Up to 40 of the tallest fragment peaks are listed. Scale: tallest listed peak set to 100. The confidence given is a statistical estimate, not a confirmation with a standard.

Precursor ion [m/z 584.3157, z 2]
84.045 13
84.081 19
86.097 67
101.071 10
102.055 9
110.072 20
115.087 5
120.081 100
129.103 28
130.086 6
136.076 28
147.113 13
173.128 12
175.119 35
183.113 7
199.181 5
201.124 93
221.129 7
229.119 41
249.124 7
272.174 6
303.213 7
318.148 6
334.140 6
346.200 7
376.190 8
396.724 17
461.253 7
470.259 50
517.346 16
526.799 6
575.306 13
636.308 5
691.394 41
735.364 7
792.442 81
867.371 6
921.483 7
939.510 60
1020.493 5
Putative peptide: DLFTC[Propionamide]TIKR, probability 0.99
Molecular formula: C51H86N14O15S
Explained intensity: 77%
Backbone bonds with an ion: 7 of 8
Species: Homo sapiens
Observed mass: 1166.617 Da
Order not shown by the fragments: T6-I7
Assignments:
m/z 120.08: Imm-F
m/z 201.12: a2
m/z 792.44: y6
m/z 86.10: Imm-L/I
m/z 939.51: y7
m/z 470.26: y7^2
m/z 229.12: b2
m/z 691.39: y5
m/z 175.12: y1
m/z 84.08: Imm-K-17
m/z 396.72: y6^2
m/z 517.35: y4
m/z 575.31: precursor-18^2
m/z 376.19: b3
m/z 461.25: y7-18^2
m/z 249.12: internal FT
m/z 346.20: y5^2
m/z 303.21: y2
m/z 221.13: internal FT-28
m/z 526.80: y8^2

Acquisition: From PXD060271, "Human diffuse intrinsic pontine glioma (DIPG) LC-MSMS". The biological source of the sample is Homo sapiens. The protease used was trypsin. Spectra from Q Exactive HF, fragmentation method HCD.